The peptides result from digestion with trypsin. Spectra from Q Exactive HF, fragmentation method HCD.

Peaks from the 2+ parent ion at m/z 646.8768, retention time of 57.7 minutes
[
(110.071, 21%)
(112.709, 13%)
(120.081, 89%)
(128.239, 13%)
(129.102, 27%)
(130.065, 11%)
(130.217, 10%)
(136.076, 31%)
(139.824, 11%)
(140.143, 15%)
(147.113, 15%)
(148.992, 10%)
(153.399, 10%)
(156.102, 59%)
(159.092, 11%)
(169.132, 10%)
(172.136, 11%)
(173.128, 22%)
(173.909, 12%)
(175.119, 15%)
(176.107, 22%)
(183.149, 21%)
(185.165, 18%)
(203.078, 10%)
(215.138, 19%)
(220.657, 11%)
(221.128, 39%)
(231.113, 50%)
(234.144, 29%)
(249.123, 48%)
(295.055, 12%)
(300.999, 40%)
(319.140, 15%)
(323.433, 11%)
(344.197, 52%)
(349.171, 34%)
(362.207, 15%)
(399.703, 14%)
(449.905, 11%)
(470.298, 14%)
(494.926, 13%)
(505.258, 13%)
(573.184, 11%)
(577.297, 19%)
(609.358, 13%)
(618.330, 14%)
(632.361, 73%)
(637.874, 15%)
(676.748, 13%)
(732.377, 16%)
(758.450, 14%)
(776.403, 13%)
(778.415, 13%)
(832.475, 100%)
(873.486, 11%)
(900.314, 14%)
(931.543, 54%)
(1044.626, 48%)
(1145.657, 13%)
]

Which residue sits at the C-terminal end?
It is lysine (K).

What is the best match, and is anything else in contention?
FTLVK(lac)GIIDSK [very likely, 90%]

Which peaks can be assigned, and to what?
147.113 -> y1, 234.144 -> y2, 349.171 -> y3, 632.361 -> y6, 832.475 -> y7, 931.543 -> y8, 1044.626 -> y9, 249.123 -> b2, 362.207 -> b3, 129.102 -> y1-H2O, 231.113 -> b2-H2O, 344.197 -> b3-H2O, 221.128 -> a2, 637.874 -> precursor-H2O 2+, 215.138 -> internal TL, 470.298 -> internal LVK(lac)G, 120.081 -> imm F

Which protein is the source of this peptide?
Calcium-transporting ATPase (LOC113210006, A0A9C6X617, Frankliniella occidentalis), residues 766 to 776 (other genes whose proteins hold it: 1).